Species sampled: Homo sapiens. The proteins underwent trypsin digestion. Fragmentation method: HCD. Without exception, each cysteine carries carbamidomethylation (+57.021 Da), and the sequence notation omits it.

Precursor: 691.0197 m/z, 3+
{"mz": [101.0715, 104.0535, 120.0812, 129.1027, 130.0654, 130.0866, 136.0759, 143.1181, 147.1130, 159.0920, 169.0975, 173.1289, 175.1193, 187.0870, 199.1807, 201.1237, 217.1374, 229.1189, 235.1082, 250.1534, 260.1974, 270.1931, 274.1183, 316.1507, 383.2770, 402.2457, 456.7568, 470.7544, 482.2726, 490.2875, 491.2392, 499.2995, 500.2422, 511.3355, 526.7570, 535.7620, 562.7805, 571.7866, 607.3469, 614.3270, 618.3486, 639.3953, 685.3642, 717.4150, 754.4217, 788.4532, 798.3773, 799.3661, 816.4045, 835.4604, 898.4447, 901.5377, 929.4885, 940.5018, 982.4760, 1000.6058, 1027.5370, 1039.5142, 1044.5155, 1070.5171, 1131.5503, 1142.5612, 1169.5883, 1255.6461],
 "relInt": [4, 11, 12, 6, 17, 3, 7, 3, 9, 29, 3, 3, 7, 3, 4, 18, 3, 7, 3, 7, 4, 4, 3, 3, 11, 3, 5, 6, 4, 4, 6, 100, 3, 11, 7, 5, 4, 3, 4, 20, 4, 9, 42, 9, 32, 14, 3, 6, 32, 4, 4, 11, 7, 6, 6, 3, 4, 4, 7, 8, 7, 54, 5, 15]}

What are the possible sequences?
RILQQDWSDLMADPAGVR - very high, 99%

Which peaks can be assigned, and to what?
m/z 101.0715: imm Q
m/z 104.0535: imm M
m/z 159.0920: imm W
m/z 169.0975: int(PA)
m/z 175.1193: y_1
m/z 201.1237: int(DL-CO)
m/z 229.1189: int(DL)
m/z 250.1534: y_5 2+
m/z 270.1931: b_2
m/z 274.1183: int(WS)
m/z 316.1507: int(SDL)
m/z 383.2770: b_3
m/z 402.2457: y_4
m/z 470.7544: b_7 2+
m/z 482.2726: y_5-NH3
m/z 499.2995: y_5
m/z 511.3355: b_4
m/z 562.7805: b_9-H2O 2+
m/z 571.7866: b_9 2+
m/z 614.3270: y_6
m/z 639.3953: b_5
m/z 685.3642: y_7
m/z 754.4217: b_6
m/z 816.4045: y_8
m/z 929.4885: y_9
m/z 940.5018: b_7
m/z 1027.5370: b_8
m/z 1044.5155: y_10
m/z 1131.5503: y_11
m/z 1142.5612: b_9
m/z 1255.6461: b_10

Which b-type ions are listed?
b2, b3, b4, b5, b6, b7, b8, b9 and b10.